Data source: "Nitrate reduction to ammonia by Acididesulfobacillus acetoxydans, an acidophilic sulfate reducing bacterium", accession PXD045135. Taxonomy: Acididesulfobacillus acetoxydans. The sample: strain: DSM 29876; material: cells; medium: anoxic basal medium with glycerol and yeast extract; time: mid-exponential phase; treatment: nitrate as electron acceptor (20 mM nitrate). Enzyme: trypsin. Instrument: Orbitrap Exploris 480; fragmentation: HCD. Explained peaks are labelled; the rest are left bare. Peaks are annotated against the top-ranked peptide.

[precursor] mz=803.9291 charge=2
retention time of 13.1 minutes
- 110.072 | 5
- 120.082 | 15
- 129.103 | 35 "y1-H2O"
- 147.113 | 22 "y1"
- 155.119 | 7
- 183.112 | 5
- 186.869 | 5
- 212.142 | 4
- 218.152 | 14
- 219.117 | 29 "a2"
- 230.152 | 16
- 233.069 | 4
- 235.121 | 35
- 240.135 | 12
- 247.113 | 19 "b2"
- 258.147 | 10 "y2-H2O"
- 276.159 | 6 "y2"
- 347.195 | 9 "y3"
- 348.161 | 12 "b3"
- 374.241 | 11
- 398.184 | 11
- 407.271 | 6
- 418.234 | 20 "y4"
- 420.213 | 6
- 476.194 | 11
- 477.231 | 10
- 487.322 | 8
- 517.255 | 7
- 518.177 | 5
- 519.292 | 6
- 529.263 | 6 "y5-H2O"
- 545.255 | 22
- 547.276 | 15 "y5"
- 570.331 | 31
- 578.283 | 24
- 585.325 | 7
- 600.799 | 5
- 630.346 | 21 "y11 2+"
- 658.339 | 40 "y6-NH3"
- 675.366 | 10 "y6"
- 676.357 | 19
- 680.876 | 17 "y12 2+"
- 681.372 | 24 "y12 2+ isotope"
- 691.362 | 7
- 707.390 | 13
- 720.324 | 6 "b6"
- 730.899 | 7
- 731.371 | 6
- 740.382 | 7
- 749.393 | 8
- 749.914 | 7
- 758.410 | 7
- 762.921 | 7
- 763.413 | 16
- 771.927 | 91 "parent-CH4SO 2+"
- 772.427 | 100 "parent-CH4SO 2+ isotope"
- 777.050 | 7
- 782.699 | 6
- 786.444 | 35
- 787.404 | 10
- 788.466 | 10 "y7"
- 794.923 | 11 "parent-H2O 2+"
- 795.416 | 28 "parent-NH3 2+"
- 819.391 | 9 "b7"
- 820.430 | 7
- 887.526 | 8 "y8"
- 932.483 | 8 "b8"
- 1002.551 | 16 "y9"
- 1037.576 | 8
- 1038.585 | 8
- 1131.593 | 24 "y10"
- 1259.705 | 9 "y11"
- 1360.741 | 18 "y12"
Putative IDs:
* M[+15.9949]VTKEDVLKEAAEK (99%)
Mods: oxidation on M1
Elemental formula: C68H119N17O25S
Calculated monoisotopic mass: 1605.8284 Da
Precursor mass error: +9.5 ppm
Explained intensity: 57%
Species: Acididesulfobacillus acetoxydans
Precursor neutral mass: 1605.844 Da